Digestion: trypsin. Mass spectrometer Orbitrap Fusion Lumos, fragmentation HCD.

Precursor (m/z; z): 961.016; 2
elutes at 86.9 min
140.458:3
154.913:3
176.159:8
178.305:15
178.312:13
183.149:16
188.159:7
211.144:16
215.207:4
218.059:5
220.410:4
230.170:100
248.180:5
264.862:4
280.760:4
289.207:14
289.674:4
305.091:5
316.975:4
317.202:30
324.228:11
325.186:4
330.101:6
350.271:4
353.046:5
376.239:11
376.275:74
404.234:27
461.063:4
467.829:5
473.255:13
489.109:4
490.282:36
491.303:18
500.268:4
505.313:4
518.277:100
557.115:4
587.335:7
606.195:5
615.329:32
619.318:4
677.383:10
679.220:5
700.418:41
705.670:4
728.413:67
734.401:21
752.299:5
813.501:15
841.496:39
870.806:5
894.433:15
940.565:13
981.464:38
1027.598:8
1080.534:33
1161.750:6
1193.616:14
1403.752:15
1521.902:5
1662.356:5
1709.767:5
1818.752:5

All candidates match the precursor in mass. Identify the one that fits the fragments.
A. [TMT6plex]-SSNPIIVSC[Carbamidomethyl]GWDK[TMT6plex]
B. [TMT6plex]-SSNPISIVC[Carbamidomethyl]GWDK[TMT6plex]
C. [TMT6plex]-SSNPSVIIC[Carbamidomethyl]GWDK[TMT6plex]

Candidate A, [TMT6plex]-SSNPIIVSC[Carbamidomethyl]GWDK[TMT6plex]. b and y ion matches: 17 for A, 13 for B and 11 for C.

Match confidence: high
Labelled peaks:
y_1 376.275
y_2 491.303
y_3 677.383
y_4 734.401
y_5 894.433
y_6 981.464
y_7 1080.534
y_8 1193.616
y_10 1403.752
b_1 317.202
b_2 404.234
b_3 518.277
b_4 615.329
b_5 728.413
b_6 841.496
b_7 940.565
b_8 1027.598
b_3-H2O 500.268
a_1 289.207
a_2 376.239
a_3 490.282
a_4 587.335
a_5 700.418
a_6 813.501
int PI-CO 183.149
int PI 211.144
int C[Carbamidomethyl]G 218.059
int SC[Carbamidomethyl]G 305.091
int PII 324.228
int NPI 325.186
whole tag 230.170